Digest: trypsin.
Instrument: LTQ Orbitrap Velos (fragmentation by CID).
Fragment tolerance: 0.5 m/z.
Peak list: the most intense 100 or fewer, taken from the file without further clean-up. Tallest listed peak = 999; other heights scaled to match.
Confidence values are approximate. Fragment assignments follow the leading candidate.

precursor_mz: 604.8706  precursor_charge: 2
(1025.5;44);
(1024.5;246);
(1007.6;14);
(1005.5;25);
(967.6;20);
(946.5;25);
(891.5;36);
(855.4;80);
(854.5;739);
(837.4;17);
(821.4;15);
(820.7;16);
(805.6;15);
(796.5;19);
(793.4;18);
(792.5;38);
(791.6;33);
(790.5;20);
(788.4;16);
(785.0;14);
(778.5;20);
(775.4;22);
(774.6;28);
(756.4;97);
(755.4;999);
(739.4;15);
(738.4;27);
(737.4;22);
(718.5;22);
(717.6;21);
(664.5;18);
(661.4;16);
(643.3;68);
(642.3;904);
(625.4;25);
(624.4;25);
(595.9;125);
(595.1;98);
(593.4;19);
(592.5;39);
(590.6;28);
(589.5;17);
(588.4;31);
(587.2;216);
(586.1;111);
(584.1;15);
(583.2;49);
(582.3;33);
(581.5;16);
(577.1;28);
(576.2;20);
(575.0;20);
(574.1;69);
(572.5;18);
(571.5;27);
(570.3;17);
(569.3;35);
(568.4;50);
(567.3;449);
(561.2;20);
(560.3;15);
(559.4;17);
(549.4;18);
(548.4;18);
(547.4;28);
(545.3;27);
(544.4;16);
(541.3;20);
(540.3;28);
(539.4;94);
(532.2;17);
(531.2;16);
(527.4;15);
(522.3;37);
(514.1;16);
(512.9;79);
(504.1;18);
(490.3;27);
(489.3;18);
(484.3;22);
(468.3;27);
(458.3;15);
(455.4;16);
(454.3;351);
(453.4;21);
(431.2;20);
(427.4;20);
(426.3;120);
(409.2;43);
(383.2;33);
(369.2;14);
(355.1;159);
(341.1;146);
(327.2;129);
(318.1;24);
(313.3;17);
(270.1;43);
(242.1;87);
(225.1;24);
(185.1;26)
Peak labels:
m/z 318.1: y3 +NGK
m/z 545.3: y5 +NL
m/z 642.3: y6 +P
m/z 755.4: y7 +L
m/z 854.5: y8 +V
m/z 967.6: y9 +L
m/z 484.3: y9(2+)
m/z 1024.5: y10 +G
m/z 512.9: y10(2+)
m/z 185.1: b2 +AI
m/z 242.1: b3 +G
m/z 355.1: b4 +L
m/z 454.3: b5 +V
m/z 567.3: b6 +L
m/z 891.5: b9 +PNL
m/z 737.4: y7-H2O
m/z 738.4: y7-NH3
m/z 327.2: a4
m/z 426.3: a5
m/z 539.4: a6
m/z 595.9: p-H2O(2+)
m/z 455.4: b5+i
m/z 568.4: b6+i
m/z 643.3: y6+i
m/z 739.4: y7-NH3+i
m/z 756.4: y7+i
m/z 855.4: y8+i
m/z 1025.5: y10+i
Likeliest peptide: AIGLVLPNLNGK [99%]
Modified residues: none
Formula: C55H97N15O15
Calculated mass: 1207.7289 Da
Error: -1.8 ppm
Backbone bonds with an ion: 7 of 11
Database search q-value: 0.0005
Neutral mass: 1207.727 Da
Order not shown by the fragments: A1-I2, N8-L9, N10-K12